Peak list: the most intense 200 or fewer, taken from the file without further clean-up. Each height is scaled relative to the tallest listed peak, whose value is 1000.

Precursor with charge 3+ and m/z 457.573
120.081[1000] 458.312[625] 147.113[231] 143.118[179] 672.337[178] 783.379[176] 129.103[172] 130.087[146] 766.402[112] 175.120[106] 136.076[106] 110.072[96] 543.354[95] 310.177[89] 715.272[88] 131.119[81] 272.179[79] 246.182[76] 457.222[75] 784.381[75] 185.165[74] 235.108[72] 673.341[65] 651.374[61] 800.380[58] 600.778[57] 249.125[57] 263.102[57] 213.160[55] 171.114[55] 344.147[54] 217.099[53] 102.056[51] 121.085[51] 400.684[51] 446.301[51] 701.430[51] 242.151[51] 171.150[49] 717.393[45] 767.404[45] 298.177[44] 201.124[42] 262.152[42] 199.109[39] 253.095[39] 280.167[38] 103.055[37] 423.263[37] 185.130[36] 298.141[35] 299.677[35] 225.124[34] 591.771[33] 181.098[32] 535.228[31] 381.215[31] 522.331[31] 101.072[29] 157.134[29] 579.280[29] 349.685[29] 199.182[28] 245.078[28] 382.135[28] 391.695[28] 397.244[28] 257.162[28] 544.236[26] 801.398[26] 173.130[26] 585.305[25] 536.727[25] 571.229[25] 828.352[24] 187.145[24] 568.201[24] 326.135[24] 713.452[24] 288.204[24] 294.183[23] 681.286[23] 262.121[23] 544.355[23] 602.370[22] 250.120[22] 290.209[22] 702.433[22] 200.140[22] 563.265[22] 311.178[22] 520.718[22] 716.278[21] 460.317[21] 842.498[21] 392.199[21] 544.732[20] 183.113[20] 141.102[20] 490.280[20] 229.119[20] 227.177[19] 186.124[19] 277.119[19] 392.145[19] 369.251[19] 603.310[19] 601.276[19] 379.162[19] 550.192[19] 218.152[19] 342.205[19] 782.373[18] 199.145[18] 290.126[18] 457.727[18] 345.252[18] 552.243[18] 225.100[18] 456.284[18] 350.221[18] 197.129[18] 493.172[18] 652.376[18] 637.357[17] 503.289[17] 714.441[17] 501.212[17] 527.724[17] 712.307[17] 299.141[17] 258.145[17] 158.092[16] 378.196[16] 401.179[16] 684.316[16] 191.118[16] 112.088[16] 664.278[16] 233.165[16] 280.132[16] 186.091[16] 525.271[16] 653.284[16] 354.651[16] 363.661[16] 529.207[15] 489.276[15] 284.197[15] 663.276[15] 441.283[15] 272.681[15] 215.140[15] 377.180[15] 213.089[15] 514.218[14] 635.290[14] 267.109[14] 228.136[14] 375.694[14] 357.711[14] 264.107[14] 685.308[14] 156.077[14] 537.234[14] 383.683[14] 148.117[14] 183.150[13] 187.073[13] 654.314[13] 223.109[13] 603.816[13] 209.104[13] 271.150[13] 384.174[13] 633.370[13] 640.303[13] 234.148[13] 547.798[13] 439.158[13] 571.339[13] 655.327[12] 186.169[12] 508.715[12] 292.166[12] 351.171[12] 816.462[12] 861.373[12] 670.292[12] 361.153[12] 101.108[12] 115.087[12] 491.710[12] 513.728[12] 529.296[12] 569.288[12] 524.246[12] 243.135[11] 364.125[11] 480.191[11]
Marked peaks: imm K at 101.11 | imm E at 102.06 | imm H at 110.07 | imm F at 120.08 | imm F M+1 at 121.09 | y1-H2O at 129.10 | y1-NH3 at 130.09 | y1 at 147.11 | y1 M+1 at 148.12 | y3++ at 173.13 | y4-NH3++ at 215.14 | y2 at 246.18 | a2 at 249.13 | y5++ at 272.18 | y5++ M+1 at 272.68 | b2 at 277.12 | int PTV-H2O at 280.17 | int PTV at 298.18 | y3 at 345.25 | int EDH-H2O at 364.13 | int EDH at 382.14 | b3 at 392.15 | int PTVV at 397.24 | int DHEG at 439.16 | y4 at 446.30 | y9++ at 490.28 | a4 at 501.21 | b9++ at 513.73 | b4 at 529.21 | y5 at 543.35 | y5 M+1 at 544.36 | y10++ at 547.80 | b10++ at 563.27 | y11-H2O++ at 603.31 | y11-H2O++ M+1 at 603.82 | y7 at 713.45 | b6 at 715.27 | b6 M+1 at 716.28 | b7 at 828.35 | y8 at 842.50
Top hit: FEDHEGLPTVVK
Estimated confidence: confident, 99%
Mods: none; Theoretical neutral mass: 1369.6878 Da; Bond coverage: 10 of 11; Stretches of unproven order: F1-E2

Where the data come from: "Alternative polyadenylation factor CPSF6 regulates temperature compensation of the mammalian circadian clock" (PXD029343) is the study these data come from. The sample was sourced from Homo sapiens. The sample: strain: U-2 OS; material: cells. Digestion of the proteins employed trypsin. The spectra come from Q Exactive HF, and fragmentation was by HCD.